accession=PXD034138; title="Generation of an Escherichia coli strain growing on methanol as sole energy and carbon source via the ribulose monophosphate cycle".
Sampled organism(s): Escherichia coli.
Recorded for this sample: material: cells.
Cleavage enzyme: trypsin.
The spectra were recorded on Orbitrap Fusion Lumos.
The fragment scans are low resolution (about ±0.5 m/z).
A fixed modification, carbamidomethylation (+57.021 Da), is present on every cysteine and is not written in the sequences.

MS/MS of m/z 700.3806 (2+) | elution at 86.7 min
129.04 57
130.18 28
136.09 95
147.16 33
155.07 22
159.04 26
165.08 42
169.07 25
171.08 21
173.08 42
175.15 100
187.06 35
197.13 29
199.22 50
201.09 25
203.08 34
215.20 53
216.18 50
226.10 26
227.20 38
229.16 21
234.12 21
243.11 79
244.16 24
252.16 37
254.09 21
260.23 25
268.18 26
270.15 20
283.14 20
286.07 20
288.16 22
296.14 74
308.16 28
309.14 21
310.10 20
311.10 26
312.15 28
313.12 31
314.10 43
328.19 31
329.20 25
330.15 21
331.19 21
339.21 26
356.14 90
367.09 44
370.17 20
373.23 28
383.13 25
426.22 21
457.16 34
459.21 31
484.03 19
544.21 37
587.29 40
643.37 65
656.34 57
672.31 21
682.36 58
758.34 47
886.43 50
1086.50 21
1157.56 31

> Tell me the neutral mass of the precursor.
Take the m/z, subtract 1.00728, multiply what remains by 2, and you get 1398.747 Da.

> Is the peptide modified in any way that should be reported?
Nope.

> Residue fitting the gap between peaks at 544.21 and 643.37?
Difference 99.16, in line with valine (V) (residue mass 99.07).

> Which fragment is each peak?
* 175.15 = y_1
* 215.20 = a_2
* 226.10 = b_2-17
* 243.11 = b_2
* 270.15 = y_2-18
* 286.07 = a_3
* 288.16 = y_2
* 296.14 = b_3-18
* 314.10 = b_3
* 373.23 = a_4
* 383.13 = b_4-18
* 544.21 = y_5
* 643.37 = y_6
* 758.34 = y_7
* 886.43 = y_8
* 1086.50 = y_10
* 1157.56 = y_11

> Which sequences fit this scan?
IEASLQDVGAQIR
Reliability: 99%

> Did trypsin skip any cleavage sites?
Missed sites: 0.

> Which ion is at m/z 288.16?
Peak m/z 288.16 -> y_2: the last 2 residues (IR), charge 1+.

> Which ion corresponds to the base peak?
The identity of the m/z 175.15 peak is y_1: the last residue (R), charge 1+.

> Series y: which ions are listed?
y1, y2, y5, y6, y7, y8, y10 and y11.